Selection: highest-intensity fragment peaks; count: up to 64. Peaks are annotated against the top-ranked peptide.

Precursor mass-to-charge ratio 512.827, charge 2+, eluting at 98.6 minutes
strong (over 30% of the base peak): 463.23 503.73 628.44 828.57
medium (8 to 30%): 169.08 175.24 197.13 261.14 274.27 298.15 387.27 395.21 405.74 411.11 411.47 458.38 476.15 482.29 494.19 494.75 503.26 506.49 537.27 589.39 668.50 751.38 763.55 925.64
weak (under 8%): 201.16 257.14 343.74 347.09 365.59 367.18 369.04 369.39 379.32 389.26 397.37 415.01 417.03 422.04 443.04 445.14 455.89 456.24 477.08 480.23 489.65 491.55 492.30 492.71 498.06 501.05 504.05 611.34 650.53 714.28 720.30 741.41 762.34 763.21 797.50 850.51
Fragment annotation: a2 at 169.08, y1 at 175.24, b2 at 197.13, y2-NH3 at 257.14, y2 at 274.27, b4-H2O at 379.32, y3 at 387.27, b4 at 397.37, y4 at 458.38, y9^2 at 463.23, b5-H2O at 492.30, p-H2O^2 at 503.73, y6-NH3 at 611.34, y6 at 628.44, b8 at 751.38, y8 at 828.57, b9 at 850.51, y9 at 925.64
Likeliest peptide: VPSLLGALVR [99%]
Modifications: none; Calculated mass: 1023.6441 Da; Explained intensity: 49%; Bonds covered: 7 of 9; Protein: ATP-dependent transporter ycf16 (AB1Y20_014080, A0AB34IGX6); Protein's organism: Prymnesium parvum; Residues the ladder does not order: S3-L4, L5-G6

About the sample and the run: Sampled organism(s): Prymnesium parvum. Bottom-up label-free proteomics of the haptophyte alga Prymnesium parvum strain 12B1, aimed at finding tryptic peptides that confirm expression of the putative giant PKZILLA polyketide synthase proteins. One cell pellet was digested and injected three times as technical replicates. Experimental condition: strain: 12B1; material: lyophilized cell pellet; extract: tryptic peptides (urea/SDS lysate). Proteins were digested with trypsin. The instrument was Orbitrap Fusion, and the fragmentation method was CID. Fragment tolerance: 0.5 m/z.